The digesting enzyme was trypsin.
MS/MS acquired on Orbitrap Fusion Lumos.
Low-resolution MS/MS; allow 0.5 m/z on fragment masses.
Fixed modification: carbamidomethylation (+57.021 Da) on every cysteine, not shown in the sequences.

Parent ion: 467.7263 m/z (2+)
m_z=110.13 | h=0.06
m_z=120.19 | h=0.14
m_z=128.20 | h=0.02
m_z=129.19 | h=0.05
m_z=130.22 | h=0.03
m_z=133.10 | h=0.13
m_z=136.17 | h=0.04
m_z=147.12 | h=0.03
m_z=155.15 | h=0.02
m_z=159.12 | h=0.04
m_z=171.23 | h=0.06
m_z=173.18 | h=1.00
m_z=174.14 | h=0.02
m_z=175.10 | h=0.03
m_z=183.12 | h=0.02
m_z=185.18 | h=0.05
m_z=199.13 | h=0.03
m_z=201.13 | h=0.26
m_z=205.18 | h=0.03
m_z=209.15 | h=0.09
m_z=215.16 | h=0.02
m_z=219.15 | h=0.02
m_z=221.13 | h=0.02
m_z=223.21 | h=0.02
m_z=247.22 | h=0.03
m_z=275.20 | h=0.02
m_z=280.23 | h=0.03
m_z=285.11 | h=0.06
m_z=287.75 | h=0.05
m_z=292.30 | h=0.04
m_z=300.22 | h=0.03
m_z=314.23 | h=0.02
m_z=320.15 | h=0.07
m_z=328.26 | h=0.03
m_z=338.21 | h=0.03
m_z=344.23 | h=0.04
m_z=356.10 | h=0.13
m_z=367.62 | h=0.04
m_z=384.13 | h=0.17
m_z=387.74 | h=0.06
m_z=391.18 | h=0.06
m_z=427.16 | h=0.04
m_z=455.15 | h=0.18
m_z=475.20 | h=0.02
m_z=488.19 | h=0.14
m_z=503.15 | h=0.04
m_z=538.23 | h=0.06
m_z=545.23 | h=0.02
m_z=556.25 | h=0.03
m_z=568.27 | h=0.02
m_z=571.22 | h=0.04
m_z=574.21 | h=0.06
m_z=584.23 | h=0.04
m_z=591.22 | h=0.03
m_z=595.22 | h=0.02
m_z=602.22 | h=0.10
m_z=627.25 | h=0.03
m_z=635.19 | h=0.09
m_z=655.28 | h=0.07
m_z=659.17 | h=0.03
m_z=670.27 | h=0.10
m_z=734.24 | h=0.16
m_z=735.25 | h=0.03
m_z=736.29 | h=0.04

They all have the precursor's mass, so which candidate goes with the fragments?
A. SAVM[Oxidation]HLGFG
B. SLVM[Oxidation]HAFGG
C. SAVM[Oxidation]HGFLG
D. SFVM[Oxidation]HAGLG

Which one? B, SLVM[Oxidation]HAFGG. Matched b and y ions stand at 5 for A, 12 for B, 2 for C and 0 for D.

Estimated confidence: very high
Identified fragments: 110.13 [imm. H], 120.19 [imm. F], 133.10 [y2], 173.18 [a2], 183.12 [b2-18], 201.13 [b2], 280.23 [y3], 300.22 [b3], 488.19 [y5], 584.23 [b5], 635.19 [y6], 655.28 [b6], 734.24 [y7], 735.25 [y7 M+1]